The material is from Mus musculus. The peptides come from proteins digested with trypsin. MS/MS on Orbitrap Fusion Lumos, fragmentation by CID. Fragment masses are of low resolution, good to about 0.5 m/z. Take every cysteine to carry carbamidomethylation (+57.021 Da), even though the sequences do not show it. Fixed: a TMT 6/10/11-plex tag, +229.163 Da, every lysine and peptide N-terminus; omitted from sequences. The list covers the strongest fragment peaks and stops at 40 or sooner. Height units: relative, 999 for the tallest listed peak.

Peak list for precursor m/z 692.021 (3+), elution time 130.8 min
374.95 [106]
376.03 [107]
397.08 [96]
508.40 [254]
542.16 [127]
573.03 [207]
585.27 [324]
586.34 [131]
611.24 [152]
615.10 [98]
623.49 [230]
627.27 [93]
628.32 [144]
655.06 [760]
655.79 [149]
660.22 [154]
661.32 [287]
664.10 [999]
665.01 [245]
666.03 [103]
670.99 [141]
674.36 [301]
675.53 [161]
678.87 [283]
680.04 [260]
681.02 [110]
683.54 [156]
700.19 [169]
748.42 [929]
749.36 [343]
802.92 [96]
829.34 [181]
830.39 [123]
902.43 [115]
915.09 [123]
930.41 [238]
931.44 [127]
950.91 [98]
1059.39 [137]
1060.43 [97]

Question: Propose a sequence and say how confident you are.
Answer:
  SSGSLSPGLETEDPLEAR 0.99

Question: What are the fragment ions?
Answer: 508.40 is b9 2+; 573.03 is b10 2+; 585.27 is y5; 586.34 is y5 isotope; 623.49 is b11 2+; 661.32 is b5; 664.10 is y12 2+; 678.87 is b12-H2O 2+; 700.19 is y6; 748.42 is b6; 749.36 is b6 isotope; 829.34 is y7; 830.39 is y7 isotope; 902.43 is b8; 915.09 is b16 2+; 930.41 is y8; 931.44 is y8 isotope; 950.91 is b17 2+; 1059.39 is y9; 1060.43 is y9 isotope

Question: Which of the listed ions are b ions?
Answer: b5, b6, b8, b9, b10, b11, b16 and b17.

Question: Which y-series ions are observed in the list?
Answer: y5, y6, y7, y8, y9 and y12.

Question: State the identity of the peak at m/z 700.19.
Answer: m/z 700.19 represents y6, namely the last 6 residues (DPLEAR), charge 1+.

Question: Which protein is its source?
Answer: 182 kDa tankyrase-1-binding protein (Tnks1bp1, P58871), residues 1370 to 1387.